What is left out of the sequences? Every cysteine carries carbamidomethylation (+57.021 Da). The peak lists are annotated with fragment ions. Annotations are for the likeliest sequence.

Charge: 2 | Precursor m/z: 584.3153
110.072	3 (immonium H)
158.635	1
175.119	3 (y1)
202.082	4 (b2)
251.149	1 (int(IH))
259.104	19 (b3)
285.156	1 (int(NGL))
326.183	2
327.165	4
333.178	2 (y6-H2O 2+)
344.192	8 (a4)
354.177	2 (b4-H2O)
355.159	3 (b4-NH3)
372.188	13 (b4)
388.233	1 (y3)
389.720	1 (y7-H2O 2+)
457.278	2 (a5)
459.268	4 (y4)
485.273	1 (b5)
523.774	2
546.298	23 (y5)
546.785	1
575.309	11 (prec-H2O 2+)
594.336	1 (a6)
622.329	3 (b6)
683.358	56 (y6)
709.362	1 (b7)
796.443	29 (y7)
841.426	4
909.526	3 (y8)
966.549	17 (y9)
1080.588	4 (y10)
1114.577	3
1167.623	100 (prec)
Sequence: SNGLIHSANVR (99%)
PTMs: none | Matched intensity: 95% | Bond coverage: 9 of 10 | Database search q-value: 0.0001 | Order not fixed by the main ion series: N9-V10

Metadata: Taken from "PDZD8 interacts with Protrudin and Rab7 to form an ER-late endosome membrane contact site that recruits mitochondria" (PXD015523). The sample was sourced from Homo sapiens. DSP-crosslinked HCT116 lysates; antibody pull-down on protein G magnetic beads, on-column trypsin digestion, C18 StageTips; 50 cm PepMap column, 140 min gradient, Q Exactive Plus, data-dependent top-10 HCD; MaxQuant/Andromeda peak lists. Sample conditions: strain: HCT116; material: cells; treatment: DSP crosslinking; extract: immunoprecipitation, on-bead tryptic digest. Digestion enzyme: trypsin. The spectra were recorded on Q Exactive Plus. Charge deconvolution was applied to those fragments whose charge was readable.